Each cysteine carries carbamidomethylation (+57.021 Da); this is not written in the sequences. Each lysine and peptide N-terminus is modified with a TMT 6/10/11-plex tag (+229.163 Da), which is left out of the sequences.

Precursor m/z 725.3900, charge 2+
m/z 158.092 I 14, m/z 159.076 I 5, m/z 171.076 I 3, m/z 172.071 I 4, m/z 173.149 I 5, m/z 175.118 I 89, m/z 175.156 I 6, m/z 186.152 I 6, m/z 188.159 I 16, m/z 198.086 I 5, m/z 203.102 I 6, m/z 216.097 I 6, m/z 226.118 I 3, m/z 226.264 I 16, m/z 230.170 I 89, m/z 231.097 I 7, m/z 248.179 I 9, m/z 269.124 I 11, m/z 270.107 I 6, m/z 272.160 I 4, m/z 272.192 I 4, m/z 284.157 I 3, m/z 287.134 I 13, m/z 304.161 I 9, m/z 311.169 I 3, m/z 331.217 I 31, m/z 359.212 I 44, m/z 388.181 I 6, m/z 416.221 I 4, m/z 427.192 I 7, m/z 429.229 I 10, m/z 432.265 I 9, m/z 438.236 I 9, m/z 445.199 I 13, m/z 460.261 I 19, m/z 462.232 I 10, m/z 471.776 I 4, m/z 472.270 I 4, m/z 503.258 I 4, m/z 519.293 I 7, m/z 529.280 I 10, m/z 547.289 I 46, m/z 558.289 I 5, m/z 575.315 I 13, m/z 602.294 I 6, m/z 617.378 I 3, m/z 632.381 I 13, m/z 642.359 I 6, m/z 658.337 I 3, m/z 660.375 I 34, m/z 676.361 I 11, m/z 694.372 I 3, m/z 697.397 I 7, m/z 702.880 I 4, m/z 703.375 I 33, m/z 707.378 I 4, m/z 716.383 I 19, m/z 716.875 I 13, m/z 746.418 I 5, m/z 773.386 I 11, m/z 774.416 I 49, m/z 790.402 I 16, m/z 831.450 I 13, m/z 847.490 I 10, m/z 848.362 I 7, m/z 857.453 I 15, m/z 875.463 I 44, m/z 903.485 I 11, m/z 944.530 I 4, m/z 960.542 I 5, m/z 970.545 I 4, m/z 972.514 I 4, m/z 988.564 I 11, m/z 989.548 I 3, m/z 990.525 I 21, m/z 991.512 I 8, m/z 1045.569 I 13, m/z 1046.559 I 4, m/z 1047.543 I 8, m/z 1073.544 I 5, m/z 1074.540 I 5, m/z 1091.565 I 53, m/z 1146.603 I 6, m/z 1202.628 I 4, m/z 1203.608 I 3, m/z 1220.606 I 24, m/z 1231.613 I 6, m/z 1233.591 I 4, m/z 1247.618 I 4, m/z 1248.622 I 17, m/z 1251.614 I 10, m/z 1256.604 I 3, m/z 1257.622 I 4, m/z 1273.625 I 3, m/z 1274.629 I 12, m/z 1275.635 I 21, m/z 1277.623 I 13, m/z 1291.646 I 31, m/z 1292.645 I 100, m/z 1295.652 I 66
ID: ETSINTLGTER
How sure: confident
PTMs: only the fixed ones
Molecular formula: C57[13C]4H105N16[15N]O23
Mass error: -1.3 ppm
Explained intensity: 57%
Protein: G patch domain-containing protein 2-like (GPATCH2L, Q9NWQ4)
Residues: 329-339
Protein's organism: Homo sapiens
Order not shown by the fragments: none
Peak labels: 158.092 [y_1-NH3], 159.076 [int(GT)], 175.118 [y_1], 198.086 [int(NT-H2O)], 203.102 [int(TE-CO)], 216.097 [int(NT)], 230.170 [tag ion], 231.097 [int(TE)], 272.160 [int(TLG)], 287.134 [y_2-NH3], 304.161 [y_2], 331.217 [a_1], 359.212 [b_1], 388.181 [y_3-NH3], 432.265 [a_2], 445.199 [y_4-NH3], 460.261 [b_2], 462.232 [y_4], 519.293 [a_3], 529.280 [b_3-H2O], 547.289 [b_3], 558.289 [y_5-NH3], 575.315 [y_5], 632.381 [a_4], 642.359 [b_4-H2O], 660.375 [b_4], 676.361 [y_6], 716.383 [p-H2O(2+)], 716.875 [p-NH3(2+)], 746.418 [a_5], 773.386 [y_7-NH3], 774.416 [b_5], 790.402 [y_7], 857.453 [b_6-H2O], 875.463 [b_6], 903.485 [y_8], 970.545 [b_7-H2O], 972.514 [y_9-H2O], 990.525 [y_9], 1045.569 [b_8], 1073.544 [y_10-H2O], 1074.540 [y_10-NH3], 1091.565 [y_10]

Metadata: Source species: Homo sapiens. The study examines how the kinase MST4 drives osteosarcoma cell proliferation. SaOS-2 osteosarcoma cells overexpressing MST4 were compared with empty-vector control cells (three dish replicates each) by TMT-labelled quantitative proteomics, with follow-up PRM validation and siRNA knockdown of candidate proteins. Sample conditions: strain: SaOS-2; material: osteosarcoma cells; tmt mix: MST4 overexpression and empty vector control, three replicates each. The peptides come from proteins digested with trypsin. Run on Orbitrap Fusion, fragmented with HCD.